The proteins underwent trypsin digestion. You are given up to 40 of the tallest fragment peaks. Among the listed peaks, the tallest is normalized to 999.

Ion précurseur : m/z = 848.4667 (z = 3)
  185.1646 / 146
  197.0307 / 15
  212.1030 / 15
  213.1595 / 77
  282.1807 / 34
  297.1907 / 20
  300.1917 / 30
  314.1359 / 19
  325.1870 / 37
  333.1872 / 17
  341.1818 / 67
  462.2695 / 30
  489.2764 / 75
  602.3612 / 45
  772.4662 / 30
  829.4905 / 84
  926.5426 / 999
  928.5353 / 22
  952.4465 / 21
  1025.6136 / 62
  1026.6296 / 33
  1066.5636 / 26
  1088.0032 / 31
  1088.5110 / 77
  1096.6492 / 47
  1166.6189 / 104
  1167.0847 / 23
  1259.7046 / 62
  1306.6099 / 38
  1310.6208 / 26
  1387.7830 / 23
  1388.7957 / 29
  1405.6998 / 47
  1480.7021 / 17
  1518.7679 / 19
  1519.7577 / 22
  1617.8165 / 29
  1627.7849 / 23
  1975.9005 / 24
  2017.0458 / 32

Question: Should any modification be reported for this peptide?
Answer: The answer is no.

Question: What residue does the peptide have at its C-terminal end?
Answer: R (arginine).

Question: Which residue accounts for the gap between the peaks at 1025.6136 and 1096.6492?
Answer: Between the peaks lies a gap of 71.0356, matching alanine (A), for which the residue mass is 71.0371.

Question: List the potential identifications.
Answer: IVSLNSEANDLKYAVPGGLIGVGTR (99%)

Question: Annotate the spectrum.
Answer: 185.1646 a2, 212.1030 PGG internal, 213.1595 b2, 282.1807 b3-H2O, 300.1917 b3, 325.1870 AVPG internal, 333.1872 y3, 462.2695 KYAV internal, 489.2764 y5, 602.3612 y6, 772.4662 y8, 829.4905 y9, 926.5426 y10, 1025.6136 y11, 1096.6492 y12, 1259.7046 y13, 1387.7830 y14, 1388.7957 y14 13C, 1518.7679 b14, 1617.8165 b15, 2017.0458 y20

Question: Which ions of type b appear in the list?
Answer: b2, b3, b14 and b15.

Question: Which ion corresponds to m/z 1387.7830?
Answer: It is y14 at m/z 1387.7830: the last 14 residues (KYAVPGGLIGVGTR), charge 1+.

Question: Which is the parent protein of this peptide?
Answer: Eukaryotic translation initiation factor 2 subunit gamma (SMACR_00630, A0A8S8ZV65), residues 360 to 384.